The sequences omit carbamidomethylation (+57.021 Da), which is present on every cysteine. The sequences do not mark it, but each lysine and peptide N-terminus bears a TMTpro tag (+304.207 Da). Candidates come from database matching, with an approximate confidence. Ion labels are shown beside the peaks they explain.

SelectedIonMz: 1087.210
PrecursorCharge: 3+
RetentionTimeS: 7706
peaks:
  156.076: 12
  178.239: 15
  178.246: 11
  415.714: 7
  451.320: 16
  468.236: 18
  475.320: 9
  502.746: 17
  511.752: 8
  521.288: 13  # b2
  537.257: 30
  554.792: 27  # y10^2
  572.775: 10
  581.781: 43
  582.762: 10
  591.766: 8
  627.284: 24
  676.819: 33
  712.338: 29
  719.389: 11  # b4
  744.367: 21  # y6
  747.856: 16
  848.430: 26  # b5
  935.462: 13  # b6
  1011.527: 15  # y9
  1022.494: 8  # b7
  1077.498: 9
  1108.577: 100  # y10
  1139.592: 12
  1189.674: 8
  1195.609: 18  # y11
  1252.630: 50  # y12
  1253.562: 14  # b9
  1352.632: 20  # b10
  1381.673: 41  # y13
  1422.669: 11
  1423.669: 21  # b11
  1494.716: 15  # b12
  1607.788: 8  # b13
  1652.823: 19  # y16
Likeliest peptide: DTPTESSCAVAAIGTLEGSPPGISTSFFR
Assignment confidence: 99%
Modified residues: only the fixed ones
Elemental formula: C135[13C]7H224N34[15N]2O49S
Explained intensity: 55%
Bond coverage: 16 of 28
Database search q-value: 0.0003
Observed mass: 3258.608 Da
Residues the ladder does not order: D1-T2, P3-T4, C8-A9, G14-L16, P21-I23, S24-R29

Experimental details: Source organism: Homo sapiens. The study asks how threonine and the tRNA t6A-modifying enzyme YRDC support elevated translation in glioblastoma stem cells. Proteomes of patient-derived glioblastoma stem cells grown in control or threonine-altered medium were compared using multiplexed TMTpro labelling. Sample conditions: strain: GSC456; material: glioblastoma stem cells; health: glioblastoma; fraction: 04. Protease for the digest: trypsin. Acquired on Orbitrap Fusion Lumos with HCD.